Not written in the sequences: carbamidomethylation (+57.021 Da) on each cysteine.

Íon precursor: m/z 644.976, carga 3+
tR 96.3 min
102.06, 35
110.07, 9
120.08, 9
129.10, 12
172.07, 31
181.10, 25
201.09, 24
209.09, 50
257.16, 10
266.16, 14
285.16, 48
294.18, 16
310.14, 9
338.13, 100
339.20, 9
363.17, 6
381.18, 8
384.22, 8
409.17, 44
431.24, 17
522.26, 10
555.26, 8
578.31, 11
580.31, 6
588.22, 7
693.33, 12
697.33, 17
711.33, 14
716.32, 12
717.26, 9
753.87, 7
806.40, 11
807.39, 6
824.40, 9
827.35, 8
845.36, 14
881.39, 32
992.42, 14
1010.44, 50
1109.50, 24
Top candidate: EPEALGNLVEGMDFHKF (99%)
Modifications: none
Bonds covered: 10 of 16
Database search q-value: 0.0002
Species: Homo sapiens
Precursor neutral mass: 1931.906 Da
Stretches of unproven order: E1-A4, G6-N7, G11-M12, K16-F17
Fragment assignments: 102.06 a(1); 110.07 imm(H); 120.08 imm(F); 172.07 int GN; 201.09 int EA; 209.09 b(2)-H2O; 266.16 int HK; 285.16 int LGN; 294.18 y(2); 338.13 b(3)-H2O; 384.22 int GNLV; 409.17 b(4)-H2O; 431.24 y(3); 522.26 b(5)-H2O; 555.26 y(9)++; 578.31 y(4); 693.33 y(5); 697.33 y(12)++; 711.33 b(7); 753.87 y(13)++; 806.40 b(8)-H2O; 807.39 b(8)-NH3; 881.39 y(7); 992.42 y(8)-H2O; 1010.44 y(8); 1109.50 y(9)

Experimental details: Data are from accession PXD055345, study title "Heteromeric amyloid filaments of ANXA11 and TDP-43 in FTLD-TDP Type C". Derived from Homo sapiens. Sample conditions: material: prefrontal cortex, sarkosyl-insoluble filament extract; clinical group: FTLD-TDP type C; extract: sarkosyl-insoluble, chymotrypsin digest; fraction: 1. The digest was prepared with chymotrypsin. Recorded with HCD fragmentation (instrument: Q Exactive Plus).